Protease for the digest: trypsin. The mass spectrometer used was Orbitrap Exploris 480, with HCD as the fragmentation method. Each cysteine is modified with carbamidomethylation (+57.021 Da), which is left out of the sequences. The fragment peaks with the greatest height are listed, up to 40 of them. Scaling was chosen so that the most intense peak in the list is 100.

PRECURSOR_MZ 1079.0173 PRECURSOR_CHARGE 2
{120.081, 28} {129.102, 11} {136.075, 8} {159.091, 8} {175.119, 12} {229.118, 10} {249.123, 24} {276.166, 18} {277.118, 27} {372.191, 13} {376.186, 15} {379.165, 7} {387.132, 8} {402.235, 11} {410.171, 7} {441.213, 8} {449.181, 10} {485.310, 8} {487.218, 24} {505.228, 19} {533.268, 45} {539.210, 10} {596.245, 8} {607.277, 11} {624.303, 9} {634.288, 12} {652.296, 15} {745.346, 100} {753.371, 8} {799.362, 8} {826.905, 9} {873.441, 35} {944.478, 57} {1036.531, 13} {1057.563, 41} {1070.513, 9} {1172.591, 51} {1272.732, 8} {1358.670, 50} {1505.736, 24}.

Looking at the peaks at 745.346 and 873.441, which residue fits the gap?
The spacing of 128.095 matches lysine (K), whose residue mass is 128.095.

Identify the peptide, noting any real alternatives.
EFLDFFWDIAKPDQETR, 99%

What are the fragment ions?
745.346,y6
944.478,y8
1172.591,y10
1358.670,y11
533.268,y4
1057.563,y9
873.441,y7
120.081,imm(F)
277.118,b2
249.123,a2
1505.736,y12
487.218,b4-H2O
505.228,b4
276.166,y2
652.296,b5
376.186,internal FLD
372.191,b3-H2O
175.119,y1
634.288,b5-H2O
229.118,internal LD
449.181,internal FWD
1070.513,precursor-NH3^2
826.905,y13^2
624.303,a5
159.091,imm(W)
753.371,y12^2
799.362,b6
596.245,internal DFFW
410.171,internal DFF

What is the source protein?
Myb-binding protein 1A (Mybbp1a, Q7TPV4), residues 32 to 48.

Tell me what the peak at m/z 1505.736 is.
mz=1505.736; ion=y12; description=the last 12 residues (FWDIAKPDQETR), charge 1+

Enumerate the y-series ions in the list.
y1, y2, y4, y6, y7, y8, y9, y10, y11, y12 and y13.

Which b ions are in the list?
b2, b4, b5 and b6.